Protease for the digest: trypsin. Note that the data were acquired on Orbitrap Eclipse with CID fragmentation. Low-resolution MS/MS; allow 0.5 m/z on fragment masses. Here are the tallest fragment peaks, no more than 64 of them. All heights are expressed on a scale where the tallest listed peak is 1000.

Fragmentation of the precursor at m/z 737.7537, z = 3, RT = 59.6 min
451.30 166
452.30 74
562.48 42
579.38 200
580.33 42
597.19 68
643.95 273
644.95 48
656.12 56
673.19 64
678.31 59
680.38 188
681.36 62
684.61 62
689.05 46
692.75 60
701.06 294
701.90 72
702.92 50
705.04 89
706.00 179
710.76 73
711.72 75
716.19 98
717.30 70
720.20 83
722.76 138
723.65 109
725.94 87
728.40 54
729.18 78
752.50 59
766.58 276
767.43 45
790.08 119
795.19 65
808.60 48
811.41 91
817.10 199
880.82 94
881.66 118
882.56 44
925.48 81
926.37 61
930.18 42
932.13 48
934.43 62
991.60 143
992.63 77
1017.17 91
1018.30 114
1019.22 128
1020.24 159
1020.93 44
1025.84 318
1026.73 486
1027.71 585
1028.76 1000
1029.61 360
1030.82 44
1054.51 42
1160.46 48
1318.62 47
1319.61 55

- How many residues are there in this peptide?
  Residues: 10.

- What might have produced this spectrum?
  [TMTpro]-K[TMTpro]FC[Carbamidomethyl]LENMTQK[TMTpro] 99%

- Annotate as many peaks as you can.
  1027.71,b3-NH3
1026.73,b3-H2O
701.06,b6++
766.58,b7++
643.95,b5++
579.38,y2
817.10,b8++
680.38,y3
451.30,y1
880.82,b9++
811.41,y4
925.48,y5
681.36,y3 iso1
926.37,y5 iso1
580.33,y2 iso1
1054.51,y6

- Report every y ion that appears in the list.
  y1, y2, y3, y4, y5 and y6.